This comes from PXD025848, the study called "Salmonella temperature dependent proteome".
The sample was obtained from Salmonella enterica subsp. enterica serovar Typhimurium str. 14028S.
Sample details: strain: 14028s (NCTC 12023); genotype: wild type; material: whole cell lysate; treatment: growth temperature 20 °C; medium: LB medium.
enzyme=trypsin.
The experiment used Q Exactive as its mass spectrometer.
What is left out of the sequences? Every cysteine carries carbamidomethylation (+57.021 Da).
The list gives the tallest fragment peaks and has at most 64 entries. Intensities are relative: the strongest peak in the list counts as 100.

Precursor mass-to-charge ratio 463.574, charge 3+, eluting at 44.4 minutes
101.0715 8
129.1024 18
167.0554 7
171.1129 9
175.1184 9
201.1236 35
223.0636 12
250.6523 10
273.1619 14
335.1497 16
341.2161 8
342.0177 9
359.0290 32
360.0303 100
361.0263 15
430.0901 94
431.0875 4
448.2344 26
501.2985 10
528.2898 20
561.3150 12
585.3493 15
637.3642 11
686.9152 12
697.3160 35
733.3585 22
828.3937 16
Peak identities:
y(1)+ +R: 175.12
y(2)+ +C: 335.15
y(3)+ +L: 448.23
y(4)+ +L: 561.32
y(6)+ +GD: 733.36
b(6)+: 528.29
b(9)+ +QGD: 828.39
imm(Q): 101.07
Assignment: SVRGGAQGDLLCR
Match probability: 0.99
Modifications: only the fixed ones; Explained intensity: 22%; Backbone bonds with an ion: 6 of 12; Residues the ladder does not order: S1-A6, G8-D9